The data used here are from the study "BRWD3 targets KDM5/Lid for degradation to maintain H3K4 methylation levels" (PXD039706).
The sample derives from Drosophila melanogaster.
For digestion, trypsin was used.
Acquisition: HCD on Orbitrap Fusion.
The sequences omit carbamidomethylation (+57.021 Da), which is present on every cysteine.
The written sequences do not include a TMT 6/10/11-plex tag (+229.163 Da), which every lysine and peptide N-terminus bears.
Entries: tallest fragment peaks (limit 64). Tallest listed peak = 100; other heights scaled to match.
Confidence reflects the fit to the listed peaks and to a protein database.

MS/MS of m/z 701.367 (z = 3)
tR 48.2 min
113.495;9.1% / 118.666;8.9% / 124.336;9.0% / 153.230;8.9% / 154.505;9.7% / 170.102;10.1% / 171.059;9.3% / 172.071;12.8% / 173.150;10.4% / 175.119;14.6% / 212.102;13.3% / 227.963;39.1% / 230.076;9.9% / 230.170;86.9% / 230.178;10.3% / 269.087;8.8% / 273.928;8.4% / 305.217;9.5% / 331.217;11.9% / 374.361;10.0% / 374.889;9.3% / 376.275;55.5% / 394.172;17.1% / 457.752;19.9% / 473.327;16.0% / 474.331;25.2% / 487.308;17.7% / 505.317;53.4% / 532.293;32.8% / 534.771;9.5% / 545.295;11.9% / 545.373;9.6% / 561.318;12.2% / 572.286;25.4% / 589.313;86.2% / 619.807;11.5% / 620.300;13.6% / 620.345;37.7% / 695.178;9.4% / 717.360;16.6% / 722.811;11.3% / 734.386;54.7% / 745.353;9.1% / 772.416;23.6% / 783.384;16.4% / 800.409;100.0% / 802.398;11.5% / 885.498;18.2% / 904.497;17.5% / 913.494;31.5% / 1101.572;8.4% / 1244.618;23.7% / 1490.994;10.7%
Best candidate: TSNGPNINGNGLNDEK
Posterior probability: 0.99
Intensity explained: 65%
Cleavages seen: 10 of 15
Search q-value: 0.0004
Observed mass: 2101.079 Da
Residues the ladder does not order: S2-N3, P5-N6, N8-N10, G11-L12
Fragment annotation: 376.275 y1; 505.317 y2; 620.345 y3; 734.386 y4; 904.497 y6; 331.217 b1; 532.293 b3; 589.313 b4; 800.409 b6; 913.494 b7; 487.308 y2-H2O; 717.360 y4-NH3; 572.286 b4-NH3; 783.384 b6-NH3; 561.318 a4; 772.416 a6; 885.498 a7; 172.071 int. NG; 212.102 int. PN; 230.076 int. ND; 230.170 tag ion